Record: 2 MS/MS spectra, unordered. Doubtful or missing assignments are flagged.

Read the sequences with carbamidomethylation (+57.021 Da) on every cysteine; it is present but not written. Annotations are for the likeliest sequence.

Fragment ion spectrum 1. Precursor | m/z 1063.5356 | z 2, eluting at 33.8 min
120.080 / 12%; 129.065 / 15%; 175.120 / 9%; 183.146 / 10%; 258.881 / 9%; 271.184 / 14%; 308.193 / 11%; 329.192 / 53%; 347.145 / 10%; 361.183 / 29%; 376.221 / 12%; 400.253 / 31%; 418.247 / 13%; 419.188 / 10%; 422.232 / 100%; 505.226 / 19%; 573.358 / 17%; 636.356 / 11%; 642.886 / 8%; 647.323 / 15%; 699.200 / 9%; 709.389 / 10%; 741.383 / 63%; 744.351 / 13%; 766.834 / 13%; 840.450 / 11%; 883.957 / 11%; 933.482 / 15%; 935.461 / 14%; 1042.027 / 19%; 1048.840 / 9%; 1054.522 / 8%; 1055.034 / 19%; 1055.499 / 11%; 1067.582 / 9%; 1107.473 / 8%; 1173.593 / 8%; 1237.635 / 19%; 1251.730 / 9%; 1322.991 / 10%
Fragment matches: 376.221 is y3 +TQK | 935.461 is y8 | 361.183 is b3 +(carb)-FGI | 741.383 is b7-H2O | 1173.593 is b11-H2O | 1054.522 is parent-H2O 2+ | 1055.034 is parent-NH3 2+ | 120.080 is imm(F)
Assignment: (carb)-FGIVEGLMTTVHSYTATQK - outside chance

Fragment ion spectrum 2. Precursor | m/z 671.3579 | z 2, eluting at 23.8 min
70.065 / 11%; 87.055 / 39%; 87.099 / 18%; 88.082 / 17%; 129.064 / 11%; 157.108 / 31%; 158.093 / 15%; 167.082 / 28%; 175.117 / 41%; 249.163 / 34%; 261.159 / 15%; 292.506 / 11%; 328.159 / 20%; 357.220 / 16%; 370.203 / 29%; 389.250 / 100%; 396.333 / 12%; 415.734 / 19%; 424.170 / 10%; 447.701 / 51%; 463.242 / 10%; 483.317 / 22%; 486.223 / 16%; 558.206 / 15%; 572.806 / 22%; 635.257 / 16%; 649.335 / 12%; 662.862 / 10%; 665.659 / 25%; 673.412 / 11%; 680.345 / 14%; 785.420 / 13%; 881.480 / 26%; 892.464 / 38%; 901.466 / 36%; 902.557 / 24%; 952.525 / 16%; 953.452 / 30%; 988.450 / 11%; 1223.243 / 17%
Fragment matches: no assignments
Assignment: no reliable match

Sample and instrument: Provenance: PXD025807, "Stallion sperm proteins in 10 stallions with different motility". Organism: Equus caballus. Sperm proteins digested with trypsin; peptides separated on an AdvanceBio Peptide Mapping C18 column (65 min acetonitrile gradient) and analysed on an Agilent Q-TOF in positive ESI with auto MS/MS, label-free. Proteolytic enzyme: trypsin. Precursors were fragmented using CID.